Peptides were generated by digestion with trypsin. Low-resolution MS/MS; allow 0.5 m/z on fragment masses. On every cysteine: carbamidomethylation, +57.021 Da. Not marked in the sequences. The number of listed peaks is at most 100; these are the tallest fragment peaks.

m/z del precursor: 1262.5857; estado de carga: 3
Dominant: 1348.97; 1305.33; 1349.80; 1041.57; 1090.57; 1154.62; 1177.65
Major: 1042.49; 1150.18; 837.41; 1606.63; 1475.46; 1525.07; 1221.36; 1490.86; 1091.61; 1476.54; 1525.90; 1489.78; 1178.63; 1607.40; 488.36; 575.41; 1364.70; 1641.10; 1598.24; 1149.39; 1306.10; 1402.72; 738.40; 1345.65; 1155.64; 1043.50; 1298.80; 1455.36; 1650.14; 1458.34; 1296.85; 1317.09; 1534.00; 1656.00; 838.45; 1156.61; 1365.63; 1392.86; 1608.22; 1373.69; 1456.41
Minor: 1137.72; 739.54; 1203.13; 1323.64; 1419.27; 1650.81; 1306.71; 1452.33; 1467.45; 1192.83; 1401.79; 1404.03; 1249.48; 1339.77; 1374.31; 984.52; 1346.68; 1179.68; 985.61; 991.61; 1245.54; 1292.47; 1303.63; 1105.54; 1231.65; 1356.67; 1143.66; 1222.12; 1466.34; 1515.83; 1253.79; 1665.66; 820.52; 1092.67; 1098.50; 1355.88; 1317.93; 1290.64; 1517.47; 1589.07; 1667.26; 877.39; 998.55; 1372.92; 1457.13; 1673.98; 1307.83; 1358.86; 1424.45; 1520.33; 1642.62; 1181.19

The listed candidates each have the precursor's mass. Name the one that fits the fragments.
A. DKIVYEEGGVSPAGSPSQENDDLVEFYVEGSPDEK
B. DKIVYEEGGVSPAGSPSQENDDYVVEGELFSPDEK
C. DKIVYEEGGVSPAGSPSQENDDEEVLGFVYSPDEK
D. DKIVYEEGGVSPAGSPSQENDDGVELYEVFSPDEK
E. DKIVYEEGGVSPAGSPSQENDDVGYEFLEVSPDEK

The answer is C.

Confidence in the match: fairly high, 90%
Ions assigned: 1348.97 is y25^2, 1305.33 is y24^2, 1041.57 is y9, 1090.57 is b10, 1154.62 is y10, 1177.65 is b11, 1042.49 is y9 M+1, 837.41 is y7 or b17^2, 1606.63 is b30^2, 1475.46 is b28^2, 1525.07 is b29^2, 1221.36 is y22^2, 1091.61 is b10 M+1, 1489.78 is b15, 1178.63 is b11 M+1, 488.36 is y4, 575.41 is y5, 1149.39 is y20^2, 1402.72 is b14, 738.40 is y6, 1345.65 is b13, 1155.64 is y10 M+1, 1455.36 is y28^2, 1392.86 is b27-H2O^2, 739.54 is y6 M+1, 1192.83 is y21^2, 1401.79 is b27^2, 984.52 is y8, 1346.68 is b13 M+1, 991.61 is b9, 1466.34 is b28-H2O^2, 1253.79 is y11